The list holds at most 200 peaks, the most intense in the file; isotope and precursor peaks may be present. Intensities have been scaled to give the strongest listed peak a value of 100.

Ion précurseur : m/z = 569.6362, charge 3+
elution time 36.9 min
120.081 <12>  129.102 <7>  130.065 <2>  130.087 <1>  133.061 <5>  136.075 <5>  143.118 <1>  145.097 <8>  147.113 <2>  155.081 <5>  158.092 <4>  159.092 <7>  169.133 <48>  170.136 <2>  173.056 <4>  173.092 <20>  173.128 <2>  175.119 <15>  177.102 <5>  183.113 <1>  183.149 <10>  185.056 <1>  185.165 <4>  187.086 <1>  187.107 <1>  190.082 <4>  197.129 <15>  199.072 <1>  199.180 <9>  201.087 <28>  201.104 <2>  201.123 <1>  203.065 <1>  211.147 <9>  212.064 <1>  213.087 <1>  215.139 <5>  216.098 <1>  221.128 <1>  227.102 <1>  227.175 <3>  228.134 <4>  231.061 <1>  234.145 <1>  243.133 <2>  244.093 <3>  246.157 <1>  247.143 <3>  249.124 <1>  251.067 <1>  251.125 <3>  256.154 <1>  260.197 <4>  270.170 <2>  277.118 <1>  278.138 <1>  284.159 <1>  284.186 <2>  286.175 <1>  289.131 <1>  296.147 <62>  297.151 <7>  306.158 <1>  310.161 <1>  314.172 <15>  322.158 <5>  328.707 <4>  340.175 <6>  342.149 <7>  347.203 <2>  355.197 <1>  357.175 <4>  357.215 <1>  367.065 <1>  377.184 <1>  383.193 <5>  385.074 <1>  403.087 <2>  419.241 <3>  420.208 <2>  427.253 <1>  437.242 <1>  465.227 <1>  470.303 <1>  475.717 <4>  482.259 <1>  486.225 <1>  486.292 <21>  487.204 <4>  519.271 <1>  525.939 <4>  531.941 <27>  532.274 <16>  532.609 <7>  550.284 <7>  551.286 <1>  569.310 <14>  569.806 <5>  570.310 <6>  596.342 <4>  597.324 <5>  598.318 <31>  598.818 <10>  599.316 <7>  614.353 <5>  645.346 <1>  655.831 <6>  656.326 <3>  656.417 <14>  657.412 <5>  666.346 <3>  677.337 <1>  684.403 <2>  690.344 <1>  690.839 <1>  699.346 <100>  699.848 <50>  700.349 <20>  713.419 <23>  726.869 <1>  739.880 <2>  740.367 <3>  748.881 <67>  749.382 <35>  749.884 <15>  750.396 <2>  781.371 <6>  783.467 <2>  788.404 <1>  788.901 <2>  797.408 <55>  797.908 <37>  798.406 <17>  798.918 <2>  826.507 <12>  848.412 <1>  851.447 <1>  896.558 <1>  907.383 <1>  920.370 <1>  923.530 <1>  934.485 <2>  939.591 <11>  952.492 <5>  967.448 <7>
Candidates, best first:
- IPVSDSRTTSIMLMR (almost certain)
Modified residues: none | Elemental formula: C71H127N21O23S2 | Precursor error: +0.7 ppm | Observed mass: 1705.887 Da | Residues the ladder does not order: S6-R7, S10-I11
Annotation: 699.346 [y(12)++], 748.881 [y(13)++], 797.408 [y(14)++], 699.848 [y(12)++ M+1], 797.908 [y(14)++ M+1], 749.382 [y(13)++ M+1], 598.318 [y(10)++], 531.941 [y(14)+++], 700.349 [y(12)++ M+2], 798.406 [y(14)++ M+2], 532.274 [y(4)-H2O], 175.119 [y(1)], 749.884 [y(13)++ M+2], 598.818 [y(10)++ M+1], 183.149 [a(2)], 211.147 [b(2)], 599.316 [y(10)++ M+2], 550.284 [y(4)], 655.831 [y(11)++], 952.492 [y(8)], 158.092 [y(1)-NH3], 419.241 [y(3)], 740.367 [y(13)-NH3++], 739.880 [y(13)-H2O++], 750.396 [y(6)], 788.901 [y(14)-NH3++], 934.485 [y(8)-H2O], 289.131 [y(2)-NH3], 690.344 [y(12)-H2O++], 284.159 [PVS internal], 788.404 [y(14)-H2O++], 690.839 [y(12)-H2O++ M+1], 851.447 [y(7)], 306.158 [y(2)], 551.286 [y(4) M+1]

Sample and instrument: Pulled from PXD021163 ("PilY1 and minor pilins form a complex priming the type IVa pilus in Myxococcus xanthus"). Organism of origin: Myxococcus xanthus DK 1622. Conditions of this sample: strain: DK1622 derivative. For digestion, trypsin was used. Source instrument: Q Exactive.